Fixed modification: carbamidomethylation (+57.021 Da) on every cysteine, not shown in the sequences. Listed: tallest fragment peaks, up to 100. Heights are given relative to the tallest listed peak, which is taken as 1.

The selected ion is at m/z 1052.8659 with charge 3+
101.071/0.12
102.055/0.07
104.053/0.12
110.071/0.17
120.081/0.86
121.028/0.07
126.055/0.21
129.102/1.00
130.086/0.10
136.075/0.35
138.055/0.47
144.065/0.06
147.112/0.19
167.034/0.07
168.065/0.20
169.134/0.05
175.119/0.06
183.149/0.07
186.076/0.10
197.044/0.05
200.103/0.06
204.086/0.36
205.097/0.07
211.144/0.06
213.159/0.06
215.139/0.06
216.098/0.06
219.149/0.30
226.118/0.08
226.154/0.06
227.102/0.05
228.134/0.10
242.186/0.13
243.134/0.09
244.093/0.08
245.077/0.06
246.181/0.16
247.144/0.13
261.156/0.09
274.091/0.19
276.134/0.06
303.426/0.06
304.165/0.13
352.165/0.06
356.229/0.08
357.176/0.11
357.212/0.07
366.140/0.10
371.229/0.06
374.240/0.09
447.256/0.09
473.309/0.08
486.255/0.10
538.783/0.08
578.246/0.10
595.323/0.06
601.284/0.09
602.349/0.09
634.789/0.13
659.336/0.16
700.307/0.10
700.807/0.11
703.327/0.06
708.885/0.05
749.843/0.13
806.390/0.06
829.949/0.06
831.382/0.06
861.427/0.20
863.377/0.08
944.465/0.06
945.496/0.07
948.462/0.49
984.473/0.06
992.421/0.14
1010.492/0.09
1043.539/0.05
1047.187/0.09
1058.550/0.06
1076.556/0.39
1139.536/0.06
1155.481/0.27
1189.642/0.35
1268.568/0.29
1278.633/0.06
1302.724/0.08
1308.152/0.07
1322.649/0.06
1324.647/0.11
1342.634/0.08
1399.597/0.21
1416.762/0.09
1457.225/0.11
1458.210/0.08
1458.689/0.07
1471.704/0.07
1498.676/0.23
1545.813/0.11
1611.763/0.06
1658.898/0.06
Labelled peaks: 147.112 is y1 | 246.181 is y2 | 374.240 is y3 | 473.309 is y4 | 602.349 is y5 | 861.427 is y8 | 948.462 is y9 | 1076.556 is y10 | 538.783 is y10++ | 1189.642 is y11 | 595.323 is y11++ | 1302.724 is y12 | 1416.762 is y13 | 708.885 is y13++ | 1545.813 is y14 | 1658.898 is y15 | 829.949 is y15++ | 1278.633 is y22++ | 1458.210 is y25++ | 242.186 is b2 | 371.229 is b3 | 486.255 is b4 | 601.284 is b5 | 863.377 is b7 | 992.421 is b8 | 1155.481 is b9 | 578.246 is b9++ | 1268.568 is b10 | 634.789 is b10++ | 1399.597 is b11 | 700.307 is b11++ | 1498.676 is b12 | 749.843 is b12++ | 1611.763 is b13 | 806.390 is b13++ | 984.473 is b16++ | 1342.634 is b23++ | 129.102 is y1-H2O | 130.086 is y1-NH3 | 356.229 is y3-H2O | 357.212 is y3-NH3 | 1058.550 is y10-H2O | 1047.187 is prec-NH3+++ | 213.159 is int VI | 215.139 is int LE-CO | 216.098 is int EN-CO | 228.134 is int NI | 243.134 is int LE | 244.093 is int EN | 245.077 is int ED | 357.176 is int IEN | 101.071 is imm Q | 102.055 is imm E | 104.053 is imm M | 120.081 is imm F | 136.075 is imm Y | 700.807 is b11++ M+1
Putative peptide: KLEDDFDEYIMVIENIIKSGSDEVQVK
Estimated confidence: very high
Modifications: none; Cleavages seen: 22 of 26; Precursor neutral mass: 3155.576 Da; Order not fixed by the main ion series: K1-L2, F6-D7, G20-D22
Looks chimeric with: VFGFASADLFEIGLEGKGFEPTLEALFGKEGFFPDSVNK/4 at m/z 1053.28, with 247.144 is b2 | 261.156 is y2 | 304.165 is b3 | 447.256 is y4 | 659.336 is y6 | 1010.492 is y9 | 1139.536 is y10 | 1324.647 is y12

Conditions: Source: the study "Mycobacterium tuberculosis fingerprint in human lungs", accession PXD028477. Species listed for the study: Homo sapiens and Mycobacterium tuberculosis H37Rv. Recorded for this sample: material: exhaled breath condensate; extract: total protein, trypsin digest. Digestion enzyme: trypsin. Spectra were acquired on Q Exactive HF-X.